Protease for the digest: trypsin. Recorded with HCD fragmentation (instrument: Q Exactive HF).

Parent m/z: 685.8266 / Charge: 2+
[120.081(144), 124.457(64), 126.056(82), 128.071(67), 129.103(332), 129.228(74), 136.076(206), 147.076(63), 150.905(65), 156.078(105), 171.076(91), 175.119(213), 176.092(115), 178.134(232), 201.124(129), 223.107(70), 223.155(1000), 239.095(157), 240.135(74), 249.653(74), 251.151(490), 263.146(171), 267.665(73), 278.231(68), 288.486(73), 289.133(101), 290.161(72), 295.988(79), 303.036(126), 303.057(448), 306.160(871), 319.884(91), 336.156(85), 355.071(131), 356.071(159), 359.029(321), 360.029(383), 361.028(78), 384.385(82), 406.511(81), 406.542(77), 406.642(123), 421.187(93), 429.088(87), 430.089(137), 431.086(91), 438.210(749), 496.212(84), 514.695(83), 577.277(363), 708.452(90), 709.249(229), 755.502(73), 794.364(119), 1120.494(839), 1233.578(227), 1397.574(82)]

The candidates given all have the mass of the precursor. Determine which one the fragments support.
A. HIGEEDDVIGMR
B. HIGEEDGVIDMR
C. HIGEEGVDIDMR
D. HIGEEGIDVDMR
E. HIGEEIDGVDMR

Best fit: E
Count of matched b and y ions: 5 for A, 6 for B, 6 for C, 6 for D and 8 for E.

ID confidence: very strong, 99%
Peaks accounted for: 175.12 is y1; 306.16 is y2; 421.19 is y3; 577.28 is y5; 1120.49 is y10; 1233.58 is y11; 251.15 is b2; 794.36 is b7; 289.13 is y2-NH3; 290.16 is b3-H2O; 223.16 is a2